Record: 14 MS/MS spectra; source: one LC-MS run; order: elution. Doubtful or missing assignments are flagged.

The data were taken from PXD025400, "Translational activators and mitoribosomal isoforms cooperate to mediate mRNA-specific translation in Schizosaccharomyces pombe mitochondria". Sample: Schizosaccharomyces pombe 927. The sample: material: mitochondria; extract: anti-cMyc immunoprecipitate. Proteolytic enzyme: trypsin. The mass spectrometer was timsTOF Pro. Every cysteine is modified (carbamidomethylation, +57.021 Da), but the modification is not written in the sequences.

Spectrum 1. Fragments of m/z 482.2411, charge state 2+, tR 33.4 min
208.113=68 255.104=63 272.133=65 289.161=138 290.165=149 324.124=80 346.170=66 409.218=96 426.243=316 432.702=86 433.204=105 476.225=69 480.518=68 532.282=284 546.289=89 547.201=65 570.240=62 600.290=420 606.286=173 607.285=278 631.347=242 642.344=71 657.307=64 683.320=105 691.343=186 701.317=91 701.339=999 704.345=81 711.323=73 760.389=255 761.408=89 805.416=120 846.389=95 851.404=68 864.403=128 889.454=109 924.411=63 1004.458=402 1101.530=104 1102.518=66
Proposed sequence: SATSALEER
Match confidence: 90%
Precursor mass error: +0.8 ppm
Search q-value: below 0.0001
From protein: Glutathione hydrolase proenzyme 1 (ggt1, Q9US04)
Location: 36-44
Labelled peaks:
y3: 433.204
y4: 546.289
y5-NH3: 600.290
y6: 704.345
y7: 805.416

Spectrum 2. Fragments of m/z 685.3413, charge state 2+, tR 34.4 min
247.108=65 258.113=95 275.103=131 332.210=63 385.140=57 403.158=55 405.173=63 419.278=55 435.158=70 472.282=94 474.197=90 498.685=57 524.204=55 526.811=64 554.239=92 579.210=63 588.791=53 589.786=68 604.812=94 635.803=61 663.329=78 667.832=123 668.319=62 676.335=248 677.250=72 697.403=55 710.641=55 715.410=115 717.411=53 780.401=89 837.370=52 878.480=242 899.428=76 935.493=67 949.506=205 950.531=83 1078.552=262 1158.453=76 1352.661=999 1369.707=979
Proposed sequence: QYEAYSRPEVK
Match confidence: 99%
Precursor mass error: +0.5 ppm
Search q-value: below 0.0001
From protein: Succinate dehydrogenase assembly factor 1, mitochondrial (SPAC664.12c, Q9US02)
Location: 64-74
Labelled peaks:
b2-NH3: 275.103
b3-H2O: 403.158
y4: 472.282
b4-H2O: 474.197
b9-NH3++: 554.239
precursor-H2O++: 676.335
y6-H2O: 697.403
y6: 715.410
y7: 878.480
y8: 949.506
y9: 1078.552

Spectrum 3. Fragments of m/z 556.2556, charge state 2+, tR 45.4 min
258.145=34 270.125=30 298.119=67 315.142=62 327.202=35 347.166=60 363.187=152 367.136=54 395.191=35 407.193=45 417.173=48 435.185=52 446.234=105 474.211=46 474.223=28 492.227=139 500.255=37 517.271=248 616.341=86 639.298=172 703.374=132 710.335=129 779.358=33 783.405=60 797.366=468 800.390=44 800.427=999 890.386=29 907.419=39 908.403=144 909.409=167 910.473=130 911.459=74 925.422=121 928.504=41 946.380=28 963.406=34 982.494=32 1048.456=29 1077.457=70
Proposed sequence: WQSAFESEK
Match confidence: 99%
Precursor mass error: -1.4 ppm
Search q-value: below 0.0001
From protein: MICOS complex subunit mic60 (mic60, O59725)
Location: 276-284
Labelled peaks:
y2-H2O: 258.145
b2-NH3: 298.119
b2: 315.142
y3: 363.187
int. SAFE: 435.185
y4-H2O: 474.223
y4: 492.227
y5: 639.298
y6: 710.335
y7-H2O: 779.358
y7: 797.366
y8-H2O: 907.419
y8-NH3: 908.403
y8: 925.422
Probable second peptide in the scan: LAQPSVAVGDR/2 at m/z 556.81, with y3 347.166, y4 446.234, y5 517.271, y6 616.341, y7 703.374, y8 800.427

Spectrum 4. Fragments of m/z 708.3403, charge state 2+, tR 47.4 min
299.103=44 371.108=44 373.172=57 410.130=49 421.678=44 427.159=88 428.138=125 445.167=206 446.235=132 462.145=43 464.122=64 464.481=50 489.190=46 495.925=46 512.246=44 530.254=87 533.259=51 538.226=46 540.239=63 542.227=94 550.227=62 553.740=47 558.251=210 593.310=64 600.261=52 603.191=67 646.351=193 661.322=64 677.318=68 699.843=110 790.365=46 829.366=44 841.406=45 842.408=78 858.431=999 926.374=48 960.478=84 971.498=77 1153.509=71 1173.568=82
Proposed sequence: GANSDIPDSIANNK
Match confidence: 90%
Precursor mass error: -2.0 ppm
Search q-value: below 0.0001
From protein: Aconitase-ribosomal protein bL21m fusion protein (aco2, Q9P7D4)
Location: 141-154
Labelled peaks:
b5-H2O: 427.159
b5-NH3: 428.138
b5: 445.167
y4: 446.235
a6: 530.254
b6-H2O: 540.239
b6: 558.251
y6: 646.351
y8-NH3: 841.406
y8: 858.431
y11: 1173.568

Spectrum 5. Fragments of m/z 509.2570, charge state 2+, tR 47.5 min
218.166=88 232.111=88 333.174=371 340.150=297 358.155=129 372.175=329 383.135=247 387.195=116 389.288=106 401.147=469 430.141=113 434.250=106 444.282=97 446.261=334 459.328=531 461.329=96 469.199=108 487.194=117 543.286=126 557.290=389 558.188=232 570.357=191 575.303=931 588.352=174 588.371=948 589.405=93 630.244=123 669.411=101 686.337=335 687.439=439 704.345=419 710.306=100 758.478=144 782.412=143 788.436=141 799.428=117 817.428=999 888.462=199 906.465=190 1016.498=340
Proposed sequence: EALEELDAK
Match confidence: 99%
Precursor mass error: -3.1 ppm
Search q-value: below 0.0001
From protein: Uncharacterized protein C458.02c (SPAC458.02c, Q9P3W6)
Location: 16-24
Labelled peaks:
y3: 333.174
int. LEE: 372.175
y4: 446.261
y5-H2O: 557.290
y5: 575.303
y6-H2O: 686.337
y6: 704.345
y7: 817.428
y8: 888.462

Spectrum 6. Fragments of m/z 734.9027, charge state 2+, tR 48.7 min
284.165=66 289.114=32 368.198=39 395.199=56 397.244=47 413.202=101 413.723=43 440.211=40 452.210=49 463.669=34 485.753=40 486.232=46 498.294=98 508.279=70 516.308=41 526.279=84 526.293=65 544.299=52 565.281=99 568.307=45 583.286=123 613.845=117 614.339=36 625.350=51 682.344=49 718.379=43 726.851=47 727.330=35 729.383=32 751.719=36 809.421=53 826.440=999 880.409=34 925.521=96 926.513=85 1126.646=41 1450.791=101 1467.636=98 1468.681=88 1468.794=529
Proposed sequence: ELTSLVPNEKNPK
Match confidence: 90%
Precursor mass error: -1.7 ppm
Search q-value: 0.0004
From protein: Translocation protein sec63 (sec63, Q9HGN7)
Location: 256-268
Labelled peaks:
int. SLVP: 397.244
b4-H2O: 413.202
y7++: 413.723
int. VPNE: 440.211
int. NEKN: 486.232
b5-H2O: 526.293
b5: 544.299
int. PNEKN: 583.286
y11++: 613.845
b6-H2O: 625.350
y6: 729.383
y7-NH3: 809.421
y7: 826.440
y8: 925.521
precursor: 1468.794

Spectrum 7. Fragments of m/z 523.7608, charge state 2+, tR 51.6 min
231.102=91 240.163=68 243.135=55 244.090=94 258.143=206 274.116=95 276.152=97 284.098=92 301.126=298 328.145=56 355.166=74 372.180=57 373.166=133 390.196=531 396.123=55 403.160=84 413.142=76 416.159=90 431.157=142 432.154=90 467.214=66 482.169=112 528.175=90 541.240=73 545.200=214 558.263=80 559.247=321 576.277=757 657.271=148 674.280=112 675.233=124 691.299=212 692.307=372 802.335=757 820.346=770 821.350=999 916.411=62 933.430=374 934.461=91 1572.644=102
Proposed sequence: LIEDWNEK
Match confidence: 99%
Precursor mass error: -0.9 ppm
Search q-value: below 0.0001
From protein: Mitochondrial import inner membrane translocase subunit tim50 (tim50, O13636)
Location: 351-358
Labelled peaks:
int. IE: 243.135
int. NE: 244.090
y2-H2O: 258.143
y2: 276.152
int. WN: 301.126
y3-H2O: 372.180
y3-NH3: 373.166
y3: 390.196
int. EDW-H2O: 413.142
int. EDW: 431.157
y7++: 467.214
int. EDWN: 545.200
y4-H2O: 558.263
y4-NH3: 559.247
y4: 576.277
y5-NH3: 674.280
y5: 691.299
y6-H2O: 802.335
y6: 820.346
y7-NH3: 916.411
y7: 933.430

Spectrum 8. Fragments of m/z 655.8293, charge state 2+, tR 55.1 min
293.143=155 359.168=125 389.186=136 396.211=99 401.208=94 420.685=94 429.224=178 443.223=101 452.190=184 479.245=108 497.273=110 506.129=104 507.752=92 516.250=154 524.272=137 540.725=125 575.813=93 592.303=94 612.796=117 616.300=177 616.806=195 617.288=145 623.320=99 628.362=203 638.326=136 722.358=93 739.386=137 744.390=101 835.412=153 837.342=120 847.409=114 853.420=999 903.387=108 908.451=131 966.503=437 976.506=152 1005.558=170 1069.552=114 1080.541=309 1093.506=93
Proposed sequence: VMNINTNSVYR
Match confidence: 99%
Precursor mass error: -0.6 ppm
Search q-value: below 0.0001
From protein: Uncharacterized oxidoreductase C1739.08c (SPCC1739.08c, O74470)
Location: 125-135
Labelled peaks:
int. NINT: 443.223
y4: 524.272
y5: 638.326
y6-NH3: 722.358
y6: 739.386
y7-H2O: 835.412
y7: 853.420
y8: 966.503
y9: 1080.541

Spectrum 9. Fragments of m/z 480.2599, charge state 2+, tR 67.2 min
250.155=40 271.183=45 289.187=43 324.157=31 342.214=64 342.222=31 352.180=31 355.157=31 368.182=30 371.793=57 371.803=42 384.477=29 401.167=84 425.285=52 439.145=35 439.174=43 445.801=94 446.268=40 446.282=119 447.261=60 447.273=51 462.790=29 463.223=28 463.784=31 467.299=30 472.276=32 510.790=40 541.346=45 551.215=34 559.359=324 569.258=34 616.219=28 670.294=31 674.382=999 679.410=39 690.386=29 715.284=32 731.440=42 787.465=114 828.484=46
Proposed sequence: DGIDISALR
Match confidence: 99%
Precursor mass error: -3.2 ppm
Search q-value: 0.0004
From protein: Serine/threonine-protein kinase crk1 (crk1, Q12126)
Location: 49-57
Labelled peaks:
y3-NH3: 342.214
b4: 401.167
y4: 446.268
y5-H2O: 541.346
y5: 559.359
y6: 674.382
y7: 787.465

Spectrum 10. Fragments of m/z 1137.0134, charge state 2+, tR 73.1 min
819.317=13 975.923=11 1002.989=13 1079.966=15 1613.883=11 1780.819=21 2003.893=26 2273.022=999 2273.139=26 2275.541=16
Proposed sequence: DASGPFEDVGHSEDAQELLEK
Match confidence: 60%
Competing matches: other, 40%
Labelled peaks:
b8: 819.317
precursor: 2273.022

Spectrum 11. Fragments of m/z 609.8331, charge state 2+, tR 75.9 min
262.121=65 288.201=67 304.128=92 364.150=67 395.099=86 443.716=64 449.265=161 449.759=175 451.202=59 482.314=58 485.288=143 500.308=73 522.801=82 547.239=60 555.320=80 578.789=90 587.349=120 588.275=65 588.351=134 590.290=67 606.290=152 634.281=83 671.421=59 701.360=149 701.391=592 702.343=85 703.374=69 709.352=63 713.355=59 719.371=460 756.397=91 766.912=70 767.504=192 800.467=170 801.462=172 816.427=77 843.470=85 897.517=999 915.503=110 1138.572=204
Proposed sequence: SSFPVNLDAIR
Match confidence: 90%
Precursor mass error: +9.2 ppm
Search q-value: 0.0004
From protein: tRNA-dihydrouridine(20a/20b) synthase [NAD(P)+] (dus4, O74553)
Location: 185-195
Labelled peaks:
y2: 288.201
b3-H2O: 304.128
y8++: 449.265
y9++: 522.801
y5: 587.349
y6: 701.391
y7: 800.467
y8: 897.517

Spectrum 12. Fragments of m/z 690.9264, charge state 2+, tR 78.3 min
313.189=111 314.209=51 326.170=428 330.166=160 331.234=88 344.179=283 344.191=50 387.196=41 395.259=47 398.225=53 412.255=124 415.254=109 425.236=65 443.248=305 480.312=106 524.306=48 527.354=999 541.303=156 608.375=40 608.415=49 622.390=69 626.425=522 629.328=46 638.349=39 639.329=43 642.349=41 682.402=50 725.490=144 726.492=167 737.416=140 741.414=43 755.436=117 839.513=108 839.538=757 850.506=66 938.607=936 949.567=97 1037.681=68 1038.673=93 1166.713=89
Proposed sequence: LTEVVNVVPVIAK
Match confidence: 99%
Precursor mass error: -0.4 ppm
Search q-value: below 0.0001
From protein: Septin homolog spn2 (spn2, Q09116)
Location: 167-179
Labelled peaks:
int. VVN: 313.189
y3-NH3: 314.209
b3-H2O: 326.170
int. TEV: 330.166
y3: 331.234
b3: 344.179
int. VVNV: 412.255
a4: 415.254
b4-H2O: 425.236
b4: 443.248
b5-H2O: 524.306
y5: 527.354
y6: 626.425
b6-H2O: 638.349
b6-NH3: 639.329
precursor-NH3++: 682.402
y7: 725.490
b7-H2O: 737.416
b7: 755.436
y8: 839.538
y9: 938.607
y10: 1037.681
y11: 1166.713

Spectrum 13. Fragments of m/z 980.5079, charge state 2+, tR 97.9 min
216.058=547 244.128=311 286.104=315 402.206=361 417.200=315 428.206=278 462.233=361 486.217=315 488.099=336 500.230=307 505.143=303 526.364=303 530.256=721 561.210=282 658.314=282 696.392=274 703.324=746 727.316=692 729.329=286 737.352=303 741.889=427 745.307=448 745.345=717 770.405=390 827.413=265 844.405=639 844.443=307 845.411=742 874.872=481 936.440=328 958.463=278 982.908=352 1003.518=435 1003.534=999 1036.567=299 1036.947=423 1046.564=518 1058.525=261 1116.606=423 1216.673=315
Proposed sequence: STDLGAEAVLPLDFQDLR
Match confidence: 60%
Competing matches: other, 40%
Labelled peaks:
b3-H2O: 286.104
b4: 417.200
b8-H2O: 727.316
b8: 745.345
b9: 844.405
y8: 1003.518
y9: 1116.606

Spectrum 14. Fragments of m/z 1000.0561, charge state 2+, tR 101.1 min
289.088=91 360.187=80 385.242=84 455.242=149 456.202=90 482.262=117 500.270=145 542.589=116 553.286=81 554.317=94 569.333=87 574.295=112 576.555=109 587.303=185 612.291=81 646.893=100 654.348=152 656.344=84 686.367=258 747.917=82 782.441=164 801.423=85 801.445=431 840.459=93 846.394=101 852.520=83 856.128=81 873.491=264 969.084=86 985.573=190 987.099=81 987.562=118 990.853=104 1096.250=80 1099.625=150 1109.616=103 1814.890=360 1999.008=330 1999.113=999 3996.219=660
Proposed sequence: LGLESSVNTLLAGVQEQLK
Match confidence: 90%
Precursor mass error: -1.0 ppm
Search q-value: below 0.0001
From protein: Tyrosine--tRNA ligase, cytoplasmic (tys1, O14055)
Location: 315-333
Labelled peaks:
b5-H2O: 482.262
b5: 500.270
b6: 587.303
b7: 686.367
y7: 801.445
y9: 985.573
b11-H2O: 1109.616
precursor: 1999.113